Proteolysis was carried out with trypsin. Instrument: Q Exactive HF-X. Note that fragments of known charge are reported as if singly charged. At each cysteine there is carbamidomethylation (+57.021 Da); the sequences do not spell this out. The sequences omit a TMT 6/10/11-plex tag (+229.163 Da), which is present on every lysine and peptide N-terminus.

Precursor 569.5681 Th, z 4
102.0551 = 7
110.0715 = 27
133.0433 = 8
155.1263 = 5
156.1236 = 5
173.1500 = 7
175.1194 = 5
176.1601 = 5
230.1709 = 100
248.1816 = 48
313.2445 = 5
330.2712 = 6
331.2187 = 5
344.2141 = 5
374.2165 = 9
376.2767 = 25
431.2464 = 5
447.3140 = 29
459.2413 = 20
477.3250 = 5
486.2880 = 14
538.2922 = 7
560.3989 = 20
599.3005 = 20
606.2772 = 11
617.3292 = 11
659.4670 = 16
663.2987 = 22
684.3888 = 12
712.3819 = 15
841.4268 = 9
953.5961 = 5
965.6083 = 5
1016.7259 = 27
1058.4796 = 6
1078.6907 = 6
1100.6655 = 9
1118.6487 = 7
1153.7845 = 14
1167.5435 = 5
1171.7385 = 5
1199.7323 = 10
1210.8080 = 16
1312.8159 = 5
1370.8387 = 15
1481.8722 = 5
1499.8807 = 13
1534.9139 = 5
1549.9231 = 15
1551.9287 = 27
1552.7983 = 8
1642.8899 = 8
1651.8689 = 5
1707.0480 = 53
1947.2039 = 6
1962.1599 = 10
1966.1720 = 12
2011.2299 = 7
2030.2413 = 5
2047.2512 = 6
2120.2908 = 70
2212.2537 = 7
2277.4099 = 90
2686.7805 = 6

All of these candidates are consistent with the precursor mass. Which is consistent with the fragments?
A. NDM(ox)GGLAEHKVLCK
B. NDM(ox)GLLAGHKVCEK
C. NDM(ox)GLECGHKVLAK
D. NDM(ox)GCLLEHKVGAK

Candidate C.

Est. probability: 99%
Fragment annotation:
Imm-E 102.06
Imm-H 110.07
Imm-C(cam) 133.04
cleaved tag 230.17
b1 344.21
y1 376.28
a2 431.25
y2 447.31
b2 459.24
y3 560.40
b4-CH4SO 599.30
b3 606.28
y4 659.47
b4 663.30
b5-CH4SO 712.38
b6-CH4SO 841.43
y5 1016.73
b8-CH4SO 1058.48
y6 1153.78
y7 1210.81
y8 1370.84
y9-H2O 1481.87
y9 1499.88
b10-CH4SO 1552.80
b11-CH4SO 1651.87